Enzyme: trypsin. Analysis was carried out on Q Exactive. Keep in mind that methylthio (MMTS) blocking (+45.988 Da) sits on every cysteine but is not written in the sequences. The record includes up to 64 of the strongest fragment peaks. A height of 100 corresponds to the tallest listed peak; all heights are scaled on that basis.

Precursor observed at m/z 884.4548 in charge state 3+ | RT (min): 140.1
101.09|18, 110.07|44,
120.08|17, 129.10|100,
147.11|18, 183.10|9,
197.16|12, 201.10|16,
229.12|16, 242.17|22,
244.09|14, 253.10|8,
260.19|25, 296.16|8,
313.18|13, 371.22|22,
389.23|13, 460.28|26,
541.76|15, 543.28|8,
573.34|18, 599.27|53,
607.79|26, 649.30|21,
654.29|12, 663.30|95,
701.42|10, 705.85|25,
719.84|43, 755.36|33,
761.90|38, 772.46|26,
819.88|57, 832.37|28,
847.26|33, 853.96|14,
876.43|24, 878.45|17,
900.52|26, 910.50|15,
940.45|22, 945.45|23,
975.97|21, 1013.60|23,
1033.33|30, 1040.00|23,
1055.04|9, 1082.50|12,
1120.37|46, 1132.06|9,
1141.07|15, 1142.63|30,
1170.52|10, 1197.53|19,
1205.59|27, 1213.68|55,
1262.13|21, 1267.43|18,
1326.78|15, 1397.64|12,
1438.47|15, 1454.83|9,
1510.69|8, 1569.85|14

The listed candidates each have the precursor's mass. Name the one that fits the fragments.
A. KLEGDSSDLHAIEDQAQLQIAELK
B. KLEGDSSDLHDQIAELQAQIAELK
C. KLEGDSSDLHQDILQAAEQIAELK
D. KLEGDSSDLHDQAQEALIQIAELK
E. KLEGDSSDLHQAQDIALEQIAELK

B, i.e. KLEGDSSDLHDQIAELQAQIAELK. Matches (b and y ions) = 23 for A, 34 for B, 24 for C, 25 for D and 20 for E.

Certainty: firm, 99%
Ion assignments:
129.10: y1-H2O+
663.30: b12++
819.88: b15++
1213.68: y11+
599.27: b11++
110.07: immonium H
719.84: b13++
755.36: b14++
1142.63: y10+
832.37: b8+
1205.59: y22++
772.46: y7+
900.52: y8+
460.28: y4+
260.19: y2+
876.43: b16++
1040.00: b19++
945.45: b9+
1013.60: y9+
940.45: b17++
975.97: b18++
1262.13: y23++
1197.53: b11+
147.11: y1+
878.45: p-H2O+++
1141.07: y21++
1326.78: y12+
541.76: b10++
910.50: y16++
1569.85: y14+
244.09: internal DQ
853.96: y15++
1082.50: b10+
654.29: b12-H2O++
701.42: y6+
1132.06: b21++
1055.04: y19++
1454.83: y13+
543.28: b5+
Likely also present: LDVGNFSWGSECCTR (2+, m/z 883.34): b2+ 229.12, y7+ 847.26, y8+ 1033.33, y9+ 1120.37, y10+ 1267.43